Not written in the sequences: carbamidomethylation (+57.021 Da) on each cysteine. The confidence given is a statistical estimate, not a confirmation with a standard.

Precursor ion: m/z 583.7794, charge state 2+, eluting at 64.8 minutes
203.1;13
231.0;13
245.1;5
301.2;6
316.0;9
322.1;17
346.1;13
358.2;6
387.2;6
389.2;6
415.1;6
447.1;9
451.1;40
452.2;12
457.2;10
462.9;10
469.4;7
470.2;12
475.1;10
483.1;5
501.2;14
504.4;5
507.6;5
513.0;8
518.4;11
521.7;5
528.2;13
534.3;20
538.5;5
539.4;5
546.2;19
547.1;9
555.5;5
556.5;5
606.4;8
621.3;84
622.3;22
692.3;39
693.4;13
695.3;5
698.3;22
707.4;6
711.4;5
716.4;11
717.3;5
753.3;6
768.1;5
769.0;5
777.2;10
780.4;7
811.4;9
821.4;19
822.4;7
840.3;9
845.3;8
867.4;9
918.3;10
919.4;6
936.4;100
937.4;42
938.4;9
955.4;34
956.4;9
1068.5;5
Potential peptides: {"VMDEAGLEFR": "near certain"}
PTMs: none | Formula: C50H79N13O17S | Monoisotopic mass: 1165.5438 Da | Precursor error: +0.4 ppm | Intensity explained: 67% | Bonds covered: 7 of 9 | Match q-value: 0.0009 | Measured neutral mass: 1165.544 Da | Stretches of unproven order: G6-L7, F9-R10
Marked peaks: y2 = 322.1, y3 = 451.1, y5 = 621.3, y6 = 692.3, y7 = 821.4, y8 = 936.4, y9^2 = 534.3, b2 = 231.0, b3 = 346.1, b4 = 475.1, b5 = 546.2, b7 = 716.4, b8 = 845.3, y8-H2O = 918.3, b4-H2O = 457.2, b5-H2O = 528.2, b7-H2O = 698.3, a2 = 203.1, a4 = 447.1, y3 isotope = 452.2, b5 isotope = 547.1, y5 isotope = 622.3, y6 isotope = 693.4, b7 isotope = 717.3, y7 isotope = 822.4, y8 isotope = 937.4

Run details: The study characterises the protein composition of extracellular polymeric substances (EPS) with extracellular vesicles secreted by promastigotes of the honeybee trypanosomatid parasite Lotmaria passim. EPS from late-log cultures was collected by ultracentrifugation and profiled by LC-MS/MS, and the protein list was compared with published vesicle proteomes of other trypanosomatids. Late-log promastigotes were incubated 16 h in serum-free BHT. The supernatant was filtered and ultracentrifuged at 100,000 x g. The pellet was concentrated by short SDS-PAGE, in-gel trypsin digested, desalted on C18, and analysed by reversed-phase LC-MS/MS on an LTQ Orbitrap Velos. Conditions of this sample: organism: Lotmaria passim; material: extracellular polymeric substances with extracellular vesicles from promastigotes; time: late-log phase; extract: 100,000 x g ultracentrifugation pellet, in-gel trypsin digest. The sample was digested using trypsin. Spectra were recorded on LTQ Orbitrap Velos using CID fragmentation. MS2 resolution: low (0.5 m/z tolerance).